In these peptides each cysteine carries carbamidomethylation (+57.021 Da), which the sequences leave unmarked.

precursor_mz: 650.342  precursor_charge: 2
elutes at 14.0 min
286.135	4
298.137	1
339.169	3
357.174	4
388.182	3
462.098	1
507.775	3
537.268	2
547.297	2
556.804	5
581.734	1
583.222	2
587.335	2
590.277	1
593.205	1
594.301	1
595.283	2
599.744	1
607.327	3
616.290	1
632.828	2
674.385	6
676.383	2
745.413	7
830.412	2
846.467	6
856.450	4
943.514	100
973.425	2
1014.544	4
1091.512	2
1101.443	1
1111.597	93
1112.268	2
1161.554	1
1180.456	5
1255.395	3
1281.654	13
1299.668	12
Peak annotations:
286.135,b_3
339.169,b_4-18
357.174,b_4
507.775,y_12(2+)
537.268,b_6-18
547.297,y_13-18(2+)
587.335,y_7
674.385,y_8
745.413,y_9
846.467,y_10
943.514,y_11
1014.544,y_12
1111.597,y_13
Peptide candidates:
1) STPAPTASGAAAGLK (90%)
Modifications: none; Molecular formula: C55H94N16O20; Calculated monoisotopic mass: 1298.6830 Da; Bond coverage: 7 of 14; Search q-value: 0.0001; Protein match: Coronin (PDIGIT_LOCUS10361, A0A9W4XX81); Termini: one end was not made by the enzyme; Stretches of unproven order: S1-T2, G9-K15

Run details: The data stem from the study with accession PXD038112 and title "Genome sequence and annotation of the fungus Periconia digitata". This one is from Periconia digitata. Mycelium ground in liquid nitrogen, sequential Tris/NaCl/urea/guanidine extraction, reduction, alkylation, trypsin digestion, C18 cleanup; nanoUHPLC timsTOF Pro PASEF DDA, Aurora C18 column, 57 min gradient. Recorded for this sample: strain: Y3 (CNCM I-4278); material: mycelium. Enzyme: trypsin. The instrument was timsTOF Pro.